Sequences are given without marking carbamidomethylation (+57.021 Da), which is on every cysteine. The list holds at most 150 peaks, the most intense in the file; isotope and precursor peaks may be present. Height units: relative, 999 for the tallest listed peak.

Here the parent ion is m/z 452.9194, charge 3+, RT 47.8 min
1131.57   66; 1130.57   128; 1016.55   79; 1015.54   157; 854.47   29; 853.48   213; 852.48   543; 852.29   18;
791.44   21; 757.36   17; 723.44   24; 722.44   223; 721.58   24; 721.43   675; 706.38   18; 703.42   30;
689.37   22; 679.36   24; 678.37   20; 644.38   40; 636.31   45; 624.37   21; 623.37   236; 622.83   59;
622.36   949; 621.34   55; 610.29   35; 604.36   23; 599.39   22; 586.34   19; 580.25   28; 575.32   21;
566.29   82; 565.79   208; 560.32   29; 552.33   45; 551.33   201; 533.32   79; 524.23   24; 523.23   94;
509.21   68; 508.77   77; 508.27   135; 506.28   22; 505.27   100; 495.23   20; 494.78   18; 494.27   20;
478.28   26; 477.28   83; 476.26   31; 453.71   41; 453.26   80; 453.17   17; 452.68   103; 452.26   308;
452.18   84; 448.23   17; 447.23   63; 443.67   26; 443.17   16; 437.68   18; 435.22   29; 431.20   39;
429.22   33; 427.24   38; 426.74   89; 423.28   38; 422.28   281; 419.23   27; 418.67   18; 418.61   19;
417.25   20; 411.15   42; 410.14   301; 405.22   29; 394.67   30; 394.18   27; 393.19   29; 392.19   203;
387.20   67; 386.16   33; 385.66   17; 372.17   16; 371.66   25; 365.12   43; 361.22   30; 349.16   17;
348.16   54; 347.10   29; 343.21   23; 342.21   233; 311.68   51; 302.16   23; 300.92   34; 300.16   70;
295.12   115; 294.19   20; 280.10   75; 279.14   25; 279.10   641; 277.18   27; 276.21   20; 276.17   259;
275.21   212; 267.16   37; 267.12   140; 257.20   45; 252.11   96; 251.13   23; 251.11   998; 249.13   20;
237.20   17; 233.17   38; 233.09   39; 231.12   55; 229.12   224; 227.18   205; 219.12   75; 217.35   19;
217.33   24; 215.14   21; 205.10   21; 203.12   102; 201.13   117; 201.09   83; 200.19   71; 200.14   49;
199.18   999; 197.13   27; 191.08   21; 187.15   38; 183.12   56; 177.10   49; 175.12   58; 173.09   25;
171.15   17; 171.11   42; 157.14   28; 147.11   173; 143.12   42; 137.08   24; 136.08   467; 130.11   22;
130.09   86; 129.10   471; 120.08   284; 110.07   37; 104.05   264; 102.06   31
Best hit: IIDYMVAEFKK
Confidence: 99%
Competing matches: nothing close
Modifications: none
Elemental formula: C64H101N13O17S
Calculated mass: 1355.7159 Da
Precursor error: +15.1 ppm
Observed mass: 1355.736 Da
Labelled peaks: 147.11 is y1 +K | 275.21 is y2 +K | 422.28 is y3 +F | 551.33 is y4 +E | 622.36 is y5 +A | 311.68 is y5++ | 721.43 is y6 +V | 361.22 is y6++ | 852.48 is y7 +M | 426.74 is y7++ | 1015.54 is y8 +Y | 508.27 is y8++ | 1130.57 is y9 +D | 565.79 is y9++ | 227.18 is b2 +II | 342.21 is b3 +D | 505.27 is b4 +Y | 636.31 is b5 +M | 129.10 is y1-H2O | 130.09 is y1-NH3 | 257.20 is y2-H2O | 533.32 is y4-H2O | 604.36 is y5-H2O | 703.42 is y6-H2O | 199.18 is a2 | 477.28 is a4 | 143.12 is int VA-CO | 171.11 is int VA | 173.09 is int AE-CO | 201.09 is int AE | 201.13 is int ID-CO | 203.12 is int MV-CO | 229.12 is int ID | 231.12 is int MV | 251.11 is int DY-CO | 267.12 is int YM-CO | 276.17 is int FK | 279.10 is int DY | 295.12 is int YM | 300.16 is int VAE | 302.16 is int MVA | 348.16 is int AEF | 392.19 is int IDY | 394.18 is int YMV | 405.22 is int EFK | 410.14 is int DYM | 431.20 is int MVAE | 447.23 is int VAEF | 476.26 is int AEFK | 509.21 is int DYMV | 523.23 is int IDYM | 102.06 is Imm-E | 104.05 is Imm-M | 120.08 is Imm-F | 136.08 is Imm-Y | 130.11 is y1-H2O 13C | 137.08 is Imm-Y 13C | 200.19 is a2 13C | 252.11 is int DY-CO 13C | 277.18 is int FK 13C | 280.10 is int DY 13C | 343.21 is b3 13C | 349.16 is int AEF 13C | 393.19 is int IDY 13C | 411.15 is int DYM 13C | 423.28 is y3 13C | 427.24 is y7++ 13C | 448.23 is int VAEF 13C | 478.28 is a4 13C | 508.77 is y8++ 13C | 524.23 is int IDYM 13C | 552.33 is y4 13C | 566.29 is y9++ 13C | 623.37 is y5 13C | 624.37 is y5 13C2 | 722.44 is y6 13C | 723.44 is y6 13C2 | 853.48 is y7 13C | 854.47 is y7 13C2 | 1016.55 is y8 13C | 1131.57 is y9 13C

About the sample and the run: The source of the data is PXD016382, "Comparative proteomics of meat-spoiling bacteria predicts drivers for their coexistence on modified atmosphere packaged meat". The digest was prepared with trypsin. Data were collected with HCD fragmentation on Q Exactive HF-X.